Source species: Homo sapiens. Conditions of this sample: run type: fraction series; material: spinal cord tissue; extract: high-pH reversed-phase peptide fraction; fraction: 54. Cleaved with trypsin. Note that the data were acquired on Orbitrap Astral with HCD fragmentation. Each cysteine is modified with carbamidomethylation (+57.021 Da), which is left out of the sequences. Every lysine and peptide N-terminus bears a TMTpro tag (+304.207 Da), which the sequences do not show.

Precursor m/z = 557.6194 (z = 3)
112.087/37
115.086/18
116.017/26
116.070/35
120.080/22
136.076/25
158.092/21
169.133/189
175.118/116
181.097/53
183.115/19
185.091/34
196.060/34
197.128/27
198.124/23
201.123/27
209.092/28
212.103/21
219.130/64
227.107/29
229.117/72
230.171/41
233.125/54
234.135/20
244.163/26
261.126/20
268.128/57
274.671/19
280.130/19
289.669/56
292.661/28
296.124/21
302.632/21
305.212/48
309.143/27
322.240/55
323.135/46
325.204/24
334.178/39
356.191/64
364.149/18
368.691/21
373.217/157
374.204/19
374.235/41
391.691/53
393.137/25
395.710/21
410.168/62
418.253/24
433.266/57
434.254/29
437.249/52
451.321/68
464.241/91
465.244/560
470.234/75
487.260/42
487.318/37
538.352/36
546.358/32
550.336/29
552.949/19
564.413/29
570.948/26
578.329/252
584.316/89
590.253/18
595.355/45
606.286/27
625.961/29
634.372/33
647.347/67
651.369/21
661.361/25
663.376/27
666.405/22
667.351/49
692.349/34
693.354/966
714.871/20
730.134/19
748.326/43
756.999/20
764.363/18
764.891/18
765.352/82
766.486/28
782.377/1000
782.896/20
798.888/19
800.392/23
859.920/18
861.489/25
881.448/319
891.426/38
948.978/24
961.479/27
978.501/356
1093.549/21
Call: CLDPVDT(-h2o)PNPTR - highly likely
Modified residues: dehydration on T7
Formula: C65[13C]7H116N18[15N]2O23S
Bond coverage: 10 of 11
Protein: Antileukoproteinase (SLPI, P03973)
Precursor neutral mass: 1669.836 Da
Order not shown by the fragments: P10-T11
Peak annotations: {"R-NH3 immonium": 112.087, "y1-NH3+": 158.092, "internal PV-CO": 169.133, "y1+": 175.118, "internal T(-h2o)P": 181.097, "internal PV": 197.128, "internal LD-CO": 201.123, "internal PN": 212.103, "internal LD": 229.117, "y5++": 292.661, "internal DT(-h2o)P": 296.124, "whole tag": 305.212, "y6++": 334.178, "y3-NH3+": 356.191, "y3+": 373.217, "y7++": 391.691, "internal DT(-h2o)PN": 410.168, "a1+": 437.249, "b1+": 465.244, "y4-NH3+": 470.234, "y4+": 487.260, "a2+": 550.336, "b2+": 578.329, "y5+": 584.316, "internal PVDT(-h2o)PN": 606.286, "y6+": 667.351, "b3+": 693.354, "y7-H2O+": 764.363, "y7-NH3+": 765.352, "y7+": 782.377, "y8+": 881.448, "y9-NH3+": 961.479, "y9+": 978.501}